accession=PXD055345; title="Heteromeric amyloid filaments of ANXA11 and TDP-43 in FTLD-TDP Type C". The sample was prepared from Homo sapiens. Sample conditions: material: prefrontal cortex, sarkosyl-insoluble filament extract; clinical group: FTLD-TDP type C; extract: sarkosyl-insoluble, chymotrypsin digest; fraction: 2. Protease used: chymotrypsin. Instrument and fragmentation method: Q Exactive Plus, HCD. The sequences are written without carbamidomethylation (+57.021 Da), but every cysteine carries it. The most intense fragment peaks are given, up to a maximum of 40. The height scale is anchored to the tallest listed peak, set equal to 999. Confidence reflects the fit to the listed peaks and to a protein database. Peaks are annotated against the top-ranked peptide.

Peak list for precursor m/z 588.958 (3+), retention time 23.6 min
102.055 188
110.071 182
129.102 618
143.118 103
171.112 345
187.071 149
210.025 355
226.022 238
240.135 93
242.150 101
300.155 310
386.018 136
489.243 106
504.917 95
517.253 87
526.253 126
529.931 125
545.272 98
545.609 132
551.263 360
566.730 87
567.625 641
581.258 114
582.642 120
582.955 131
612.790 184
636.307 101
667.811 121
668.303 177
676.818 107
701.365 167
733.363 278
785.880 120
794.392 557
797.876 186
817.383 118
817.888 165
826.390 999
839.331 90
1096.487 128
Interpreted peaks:
581.26	y4
839.33	y6
1096.49	y8
612.79	y9++
676.82	y10++
733.36	y11++
489.24	y11+++
797.88	y12++
826.39	y13++
551.26	y13+++
171.11	b2
300.16	b3
517.25	y4-CH4SO
667.81	y10-H2O++
668.30	y10-NH3++
701.37	y11-CH4SO++
794.39	y13-CH4SO++
817.38	y13-H2O++
817.89	y13-NH3++
143.12	a2
567.63	precursor-CH4SO+++
582.96	precursor-H2O+++
187.07	int. GE
242.15	int. LQ
102.06	imm. E
Putative IDs: {"LGELQKKEEEM[Oxidation]RQM": "75%", "LGELQKKEEEMRQM[Oxidation]": "25%"}